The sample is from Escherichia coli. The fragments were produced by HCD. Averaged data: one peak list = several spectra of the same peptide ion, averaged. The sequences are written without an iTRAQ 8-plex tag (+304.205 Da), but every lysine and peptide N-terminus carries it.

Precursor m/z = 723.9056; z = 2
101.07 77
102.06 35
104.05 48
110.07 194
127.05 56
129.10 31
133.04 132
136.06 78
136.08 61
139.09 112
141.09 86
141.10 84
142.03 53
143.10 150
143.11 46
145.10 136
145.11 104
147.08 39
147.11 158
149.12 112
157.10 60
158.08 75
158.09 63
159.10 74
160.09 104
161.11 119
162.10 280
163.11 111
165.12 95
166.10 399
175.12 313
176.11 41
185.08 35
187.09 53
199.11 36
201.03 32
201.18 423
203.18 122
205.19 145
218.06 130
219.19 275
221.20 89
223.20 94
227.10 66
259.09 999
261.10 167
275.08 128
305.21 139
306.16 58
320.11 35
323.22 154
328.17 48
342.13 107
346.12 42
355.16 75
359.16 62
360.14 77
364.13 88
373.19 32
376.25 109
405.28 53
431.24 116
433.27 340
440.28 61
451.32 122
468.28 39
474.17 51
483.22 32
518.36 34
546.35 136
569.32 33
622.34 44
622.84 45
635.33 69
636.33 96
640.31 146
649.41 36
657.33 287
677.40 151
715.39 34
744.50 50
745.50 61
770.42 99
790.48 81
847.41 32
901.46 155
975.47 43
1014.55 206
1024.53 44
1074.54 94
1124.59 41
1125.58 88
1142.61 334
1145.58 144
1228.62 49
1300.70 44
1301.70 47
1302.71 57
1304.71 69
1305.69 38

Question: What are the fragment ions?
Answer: immonium Q (101.07), immonium E (102.06), immonium M (104.05), y1-NH3 (158.09), y1 (175.12), cleaved tag (305.21), PEQ internal (355.16), a1 (405.28), y3 (431.24), b1 (433.27), PEQQ internal (483.22), a2 (518.36), b2 (546.35), y5-NH3 (640.31), a3 (649.41), y5 (657.33), b3 (677.40), precursor-NH3++ (715.39), y6 (770.42), b4 (790.48), y7 (901.46), y8 (1014.55)

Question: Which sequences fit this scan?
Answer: QLMIPEQQR
Chance of being right: 0.99

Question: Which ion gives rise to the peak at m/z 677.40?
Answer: The peak at m/z 677.40 is the ion b3, which here means the first 3 residues (QLM), charge 1+.